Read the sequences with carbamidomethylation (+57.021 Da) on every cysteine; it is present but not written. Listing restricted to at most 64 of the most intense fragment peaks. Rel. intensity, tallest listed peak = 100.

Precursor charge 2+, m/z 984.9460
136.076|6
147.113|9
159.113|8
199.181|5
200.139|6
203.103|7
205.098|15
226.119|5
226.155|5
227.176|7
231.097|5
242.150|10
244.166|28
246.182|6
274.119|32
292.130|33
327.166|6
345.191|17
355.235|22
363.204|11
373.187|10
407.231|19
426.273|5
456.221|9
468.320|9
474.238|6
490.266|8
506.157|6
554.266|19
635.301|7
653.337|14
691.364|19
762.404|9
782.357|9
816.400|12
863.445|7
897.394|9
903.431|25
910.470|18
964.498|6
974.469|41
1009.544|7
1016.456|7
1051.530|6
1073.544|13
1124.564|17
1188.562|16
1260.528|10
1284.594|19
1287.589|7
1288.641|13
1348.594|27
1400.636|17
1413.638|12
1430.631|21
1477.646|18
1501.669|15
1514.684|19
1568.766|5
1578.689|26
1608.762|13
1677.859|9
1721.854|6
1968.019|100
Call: FGSVTECDVASYVM[Oxidation]YPK (firm)
Modified residues: oxidation on M14; Calculated monoisotopic mass: 1967.8645 Da; Mass error: +6.6 ppm; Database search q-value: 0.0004; Protein's organism: Sordaria macrospora; Neutral mass: 1967.877 Da
Peaks accounted for:
136.076|6 (Y immonium)
147.113|9 (y1)
159.113|8 (?)
199.181|5 (?)
200.139|6 (?)
203.103|7 (int(TE-CO))
205.098|15 (b2)
226.119|5 (?)
226.155|5 (y2-H2O)
227.176|7 (?)
231.097|5 (int(TE))
242.150|10 (?)
244.166|28 (y2)
246.182|6 (?)
274.119|32 (b3-H2O)
292.130|33 (b3)
327.166|6 (?)
345.191|17 (?)
355.235|22 (?)
363.204|11 (?)
373.187|10 (b4-H2O)
407.231|19 (y3)
426.273|5 (?)
456.221|9 (?)
468.320|9 (?)
474.238|6 (b5-H2O)
490.266|8 (y4-CH4SO)
506.157|6 (int(TECD))
554.266|19 (y4)
635.301|7 (?)
653.337|14 (y5)
691.364|19 (?)
762.404|9 (?)
782.357|9 (?)
816.400|12 (y6)
863.445|7 (?)
897.394|9 (?)
903.431|25 (y7)
910.470|18 (y8-CH4SO)
964.498|6 (?)
974.469|41 (y8)
1009.544|7 (y9-CH4SO)
1016.456|7 (?)
1051.530|6 (?)
1073.544|13 (y9)
1124.564|17 (y10-CH4SO)
1188.562|16 (y10)
1260.528|10 (?)
1284.594|19 (y11-CH4SO)
1287.589|7 (?)
1288.641|13 (?)
1348.594|27 (y11)
1400.636|17 (?)
1413.638|12 (y12-CH4SO)
1430.631|21 (?)
1477.646|18 (y12)
1501.669|15 (?)
1514.684|19 (y13-CH4SO)
1568.766|5 (?)
1578.689|26 (y13)
1608.762|13 (?)
1677.859|9 (?)
1721.854|6 (?)
1968.019|100 (?)

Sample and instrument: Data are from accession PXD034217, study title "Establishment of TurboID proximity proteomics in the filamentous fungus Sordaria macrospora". Sample species: Sordaria macrospora. Recorded for this sample: material: mycelium; medium: Sordaria Westergaard's medium with 50 nM biotin and 40 mg/L arginine; time: 4 days growth; treatment: biotin boost 10 µM, 30 min; extract: biotin affinity purification (Strep-Tactin). Enzyme: trypsin. Data were collected on Q Exactive HF. Charge deconvolution was applied to those fragments whose charge was readable.